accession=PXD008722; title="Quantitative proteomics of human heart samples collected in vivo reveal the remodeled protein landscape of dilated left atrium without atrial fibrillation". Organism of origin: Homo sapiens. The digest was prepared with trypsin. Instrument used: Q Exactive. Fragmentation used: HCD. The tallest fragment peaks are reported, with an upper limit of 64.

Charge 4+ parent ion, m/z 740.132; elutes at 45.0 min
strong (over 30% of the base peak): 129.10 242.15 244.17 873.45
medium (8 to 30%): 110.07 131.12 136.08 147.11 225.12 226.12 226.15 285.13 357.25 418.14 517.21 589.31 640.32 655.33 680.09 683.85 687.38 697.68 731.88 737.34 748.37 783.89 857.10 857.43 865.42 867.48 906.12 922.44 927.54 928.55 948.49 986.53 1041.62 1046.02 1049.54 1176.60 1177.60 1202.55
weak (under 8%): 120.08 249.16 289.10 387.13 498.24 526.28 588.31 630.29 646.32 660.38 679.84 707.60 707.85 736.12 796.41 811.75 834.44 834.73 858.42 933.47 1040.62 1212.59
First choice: LQFHNVKPEC[Carbamidomethyl]LEAYNKIC[Carbamidomethyl]QEVLPK
Assignment confidence: 99%
PTMs: carbamidomethylation on C10 and carbamidomethylation on C18; Calculated monoisotopic mass: 2956.4939 Da; Explained intensity: 68%; Backbone bonds with an ion: 16 of 23; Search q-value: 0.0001; Protein match: Protein NipSnap homolog 2 (NIPSNAP2, O75323); Residues: 76-99; Organism: Homo sapiens; Neutral mass: 2956.499 Da; Order taken from the database: L1-Q2, V6-K7, P8-L11, C18-E20
Peak identities:
imm(H) 110.07
imm(F) 120.08
y1-H2O 129.10
imm(Y) 136.08
y1 147.11
b2-NH3 225.12
y2-H2O 226.15
b2 242.15
y2 244.17
int FH 285.13
int C[Carbamidomethyl]Q 289.10
y3 357.25
int PEC[Carbamidomethyl] 387.13
int C[Carbamidomethyl]QE 418.14
int FHNV 498.24
int C[Carbamidomethyl]QEV 517.21
b4 526.28
b5 640.32
y22^4 679.84
y22^4 13C 680.09
b11^2 683.85
y17^3 697.68
y12^2 731.88
b12^2 748.37
b13^2 783.89
y13^2 796.41
b20^3 834.73
y21^3 857.10
y21^3 13C 857.43
b14^2 865.42
b7 867.48
y7 873.45
y22^3 906.12
b15^2 922.44
y8 986.53
y17^2 1046.02
Another precursor seems to contribute: YRILNPVAIPEGQFIDSRK (3+, m/z 739.41): b5 660.38, b8 927.54, b9 1040.62, y10 1176.60